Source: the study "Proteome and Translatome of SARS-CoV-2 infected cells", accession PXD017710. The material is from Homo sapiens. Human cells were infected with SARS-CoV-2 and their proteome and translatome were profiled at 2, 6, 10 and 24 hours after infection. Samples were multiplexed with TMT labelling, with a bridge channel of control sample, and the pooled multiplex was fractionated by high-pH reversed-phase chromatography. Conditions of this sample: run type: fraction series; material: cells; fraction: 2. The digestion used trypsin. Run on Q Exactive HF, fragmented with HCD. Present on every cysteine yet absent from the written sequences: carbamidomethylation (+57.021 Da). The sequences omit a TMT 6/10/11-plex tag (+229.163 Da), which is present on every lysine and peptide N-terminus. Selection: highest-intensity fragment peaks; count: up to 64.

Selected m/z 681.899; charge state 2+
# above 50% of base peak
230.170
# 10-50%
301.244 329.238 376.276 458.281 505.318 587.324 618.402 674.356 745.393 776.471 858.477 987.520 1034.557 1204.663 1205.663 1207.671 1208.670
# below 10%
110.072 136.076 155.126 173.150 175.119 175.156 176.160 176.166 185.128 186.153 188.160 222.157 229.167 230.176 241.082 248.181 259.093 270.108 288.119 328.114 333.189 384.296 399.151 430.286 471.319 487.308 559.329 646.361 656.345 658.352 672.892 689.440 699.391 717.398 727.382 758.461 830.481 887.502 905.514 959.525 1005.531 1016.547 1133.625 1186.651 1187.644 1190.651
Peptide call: VEESAIEK
Probability: 99%
Modifications: only the fixed ones; Chemical formula: C54[13C]8H105N11[15N]2O20; Explained intensity: 75%; Backbone bonds with an ion: 7 of 7; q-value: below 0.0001; Protein: RNA-binding protein 34 (RBM34, P42696); Residues: 298-305; Species: Homo sapiens; Measured neutral mass: 1361.783 Da
Fragment matches: 185.128 = int AI, 230.170 = tag ion, 241.082 = int EE-H2O, 259.093 = int EE, 270.108 = int ESA-H2O, 288.119 = int ESA, 301.244 = a1+, 329.238 = b1+, 376.276 = y1+, 430.286 = a2+, 458.281 = b2+, 487.308 = y2-H2O+, 505.318 = y2+, 559.329 = a3+, 587.324 = b3+, 618.402 = y3+, 646.361 = a4+, 656.345 = b4-H2O+, 672.892 = precursor-H2O++, 674.356 = b4+, 689.440 = y4+, 717.398 = a5+, 727.382 = b5-H2O+, 745.393 = b5+, 758.461 = y5-H2O+, 776.471 = y5+, 830.481 = a6+, 858.477 = b6+, 887.502 = y6-H2O+, 905.514 = y6+, 959.525 = a7+, 987.520 = b7+, 1016.547 = y7-H2O+, 1034.557 = y7+